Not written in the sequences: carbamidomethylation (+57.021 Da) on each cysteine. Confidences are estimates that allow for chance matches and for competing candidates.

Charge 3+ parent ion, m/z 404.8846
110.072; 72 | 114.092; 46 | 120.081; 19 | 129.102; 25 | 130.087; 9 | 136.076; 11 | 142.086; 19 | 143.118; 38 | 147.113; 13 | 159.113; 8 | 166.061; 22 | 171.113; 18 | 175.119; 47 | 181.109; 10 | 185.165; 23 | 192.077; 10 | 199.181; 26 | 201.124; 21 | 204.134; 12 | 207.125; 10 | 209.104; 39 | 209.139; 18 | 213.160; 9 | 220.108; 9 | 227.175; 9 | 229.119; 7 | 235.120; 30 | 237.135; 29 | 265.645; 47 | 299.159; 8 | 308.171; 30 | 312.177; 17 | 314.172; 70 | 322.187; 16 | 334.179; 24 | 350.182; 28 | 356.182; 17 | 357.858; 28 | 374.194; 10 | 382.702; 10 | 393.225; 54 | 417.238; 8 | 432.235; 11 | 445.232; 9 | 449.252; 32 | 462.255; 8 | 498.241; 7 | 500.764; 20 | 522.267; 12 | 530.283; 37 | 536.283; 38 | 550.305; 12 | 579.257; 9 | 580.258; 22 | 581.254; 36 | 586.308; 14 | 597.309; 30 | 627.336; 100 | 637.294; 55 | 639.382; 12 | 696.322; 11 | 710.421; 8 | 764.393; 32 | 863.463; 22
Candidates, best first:
  [Acetyl]-VAHVHPHAFR: 99%
Precursor error: +0.6 ppm | Bond coverage: 9 of 9 | Measured neutral mass: 1211.632 Da
Identified fragments:
- y1+, 175.12
- y2+, 322.19
- y3+, 393.23
- y4+, 530.28
- y4++, 265.65
- y5+, 627.34
- y5++, 314.17
- y6+, 764.39
- y6++, 382.70
- y7+, 863.46
- y7++, 432.24
- y8++, 500.76
- y8+++, 334.18
- y9++, 536.28
- y9+++, 357.86
- b1+, 142.09
- b3+, 350.18
- b4+, 449.25
- b5+, 586.31
- a1+, 114.09
- int(AH-CO), 181.11
- int(HP-CO), 207.13
- int(AH), 209.10
- int(HV-CO), 209.14
- int(HP), 235.12
- int(HV), 237.14
- int(AHV), 308.17
- int(HVH), 374.19
- int(AHVH), 445.23
- immonium H, 110.07
- immonium F, 120.08

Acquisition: Sampled organism(s): Homo sapiens. Digest: trypsin. The spectra were recorded with HCD fragmentation.